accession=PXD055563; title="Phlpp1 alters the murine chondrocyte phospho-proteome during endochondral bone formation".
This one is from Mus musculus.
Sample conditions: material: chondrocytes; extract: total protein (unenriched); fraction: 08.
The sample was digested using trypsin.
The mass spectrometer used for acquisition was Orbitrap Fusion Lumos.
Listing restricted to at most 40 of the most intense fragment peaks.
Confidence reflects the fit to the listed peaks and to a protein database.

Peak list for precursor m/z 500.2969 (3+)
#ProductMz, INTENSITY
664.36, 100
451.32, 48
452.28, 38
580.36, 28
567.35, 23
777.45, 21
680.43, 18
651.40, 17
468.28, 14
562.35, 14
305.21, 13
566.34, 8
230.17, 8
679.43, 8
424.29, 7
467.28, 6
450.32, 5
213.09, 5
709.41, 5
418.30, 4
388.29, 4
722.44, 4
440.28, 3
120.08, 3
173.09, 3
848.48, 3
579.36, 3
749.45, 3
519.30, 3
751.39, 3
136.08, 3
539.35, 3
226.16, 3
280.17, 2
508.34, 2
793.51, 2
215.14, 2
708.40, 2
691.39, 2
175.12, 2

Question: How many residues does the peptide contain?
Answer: Peptide length = 8 residues.

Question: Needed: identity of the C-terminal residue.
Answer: K = lysine.

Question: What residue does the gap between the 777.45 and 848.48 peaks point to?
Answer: A gap of 71.03 fits alanine (A), residue mass 71.04.

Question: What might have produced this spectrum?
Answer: [TMTpro]-FPDLAAEK[TMTpro]
Reliability: 99%
Also possible: -

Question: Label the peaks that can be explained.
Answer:
| m/z | ion |
|---|---|
| 451.32 | y1 |
| 226.16 | y1²⁺ |
| 580.36 | y2 |
| 651.40 | y3 |
| 722.44 | y4 |
| 452.28 | b1 |
| 664.36 | b3 |
| 777.45 | b4 |
| 848.48 | b5 |
| 562.35 | y2-H2O |
| 424.29 | a1 |
| 749.45 | a4 |
| 213.09 | int. PD |
| 120.08 | immonium F |
| 305.21 | tag ion |